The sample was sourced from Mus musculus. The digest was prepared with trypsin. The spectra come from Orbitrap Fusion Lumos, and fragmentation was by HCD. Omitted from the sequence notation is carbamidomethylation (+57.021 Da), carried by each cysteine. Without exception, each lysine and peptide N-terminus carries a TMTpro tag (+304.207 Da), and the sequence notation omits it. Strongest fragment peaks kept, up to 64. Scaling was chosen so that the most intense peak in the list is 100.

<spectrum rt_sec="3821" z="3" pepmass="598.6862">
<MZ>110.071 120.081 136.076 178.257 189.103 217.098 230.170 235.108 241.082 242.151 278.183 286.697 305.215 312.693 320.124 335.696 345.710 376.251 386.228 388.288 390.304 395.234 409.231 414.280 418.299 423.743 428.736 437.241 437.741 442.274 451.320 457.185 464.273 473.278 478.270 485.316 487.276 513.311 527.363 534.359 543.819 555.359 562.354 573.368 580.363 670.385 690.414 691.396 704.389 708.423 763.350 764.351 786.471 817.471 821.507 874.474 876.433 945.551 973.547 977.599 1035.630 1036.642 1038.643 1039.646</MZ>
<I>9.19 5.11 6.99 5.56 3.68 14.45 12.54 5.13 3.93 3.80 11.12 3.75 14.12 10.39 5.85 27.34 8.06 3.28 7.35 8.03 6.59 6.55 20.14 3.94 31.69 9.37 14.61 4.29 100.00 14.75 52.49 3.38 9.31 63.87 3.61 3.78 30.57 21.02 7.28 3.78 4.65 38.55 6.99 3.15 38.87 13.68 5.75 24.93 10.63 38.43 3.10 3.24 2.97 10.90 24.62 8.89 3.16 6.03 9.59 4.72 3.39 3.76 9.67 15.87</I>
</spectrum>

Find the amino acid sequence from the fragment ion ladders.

The neutral mass is 1793.037 Da for the 3+ precursor at m/z 598.6862.

From a start of water plus a proton (19.018), the y ions read from the C-terminal end:
y1 451.320: +432.302 = K(+304.21)
y2 580.363: +129.043 = E
y3 708.423: +128.060 = Q
y4 821.507: +113.084 = L/I
y(n) 977.599: +156.092 = possibly R, or G + V
The gap from the last y ion to the whole peptide (MH+) is 816.45, which corresponds to residues left unassigned

Here is the b series, read from the N-terminus and starting from a proton (1.007):
b1 418.299: +417.292 = L/I with the terminal +304.21
b2 555.359: +137.060 = H
b3 670.385: +115.026 = possibly D
b5 874.474: +204.089 = possibly F + G
b6 973.547: +99.073 = V

From b 670.385, y 977.599 and the neutral mass: 147.07 = F
From b 874.474, y 977.599 and the neutral mass: 57.02 = G

These steps get as far as LH[115.026 Da]FGVLQEK, leaving the gaps open. I and L are not distinguished.

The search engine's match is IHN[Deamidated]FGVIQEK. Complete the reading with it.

- N[Deamidated]: calculated 115.027, observed 115.026
Its calculated mass is 1793.033 Da, and the precursor gives 1793.037.

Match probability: 0.99
Matched peaks: imm H 110.071 | imm F 120.081 | internal-IQ 242.151 | b2++ 278.183 | intact tag 305.215 | internal-N[Deamidated]FG 320.124 | b3++ 335.696 | y3-H2O++ 345.710 | a1+ 390.304 | b4++ 409.231 | b1+ 418.299 | b5-H2O++ 428.736 | b5++ 437.741 | y1+ 451.320 | internal-HN[Deamidated]FG 457.185 | b6-H2O++ 478.270 | b6++ 487.276 | a2+ 527.363 | b7++ 543.819 | b2+ 555.359 | y2-H2O+ 562.354 | y2+ 580.363 | b3+ 670.385 | y3-H2O+ 690.414 | y3-NH3+ 691.396 | y3+ 708.423 | y4+ 821.507 | b5+ 874.474 | a6+ 945.551 | b6+ 973.547 | y6+ 977.599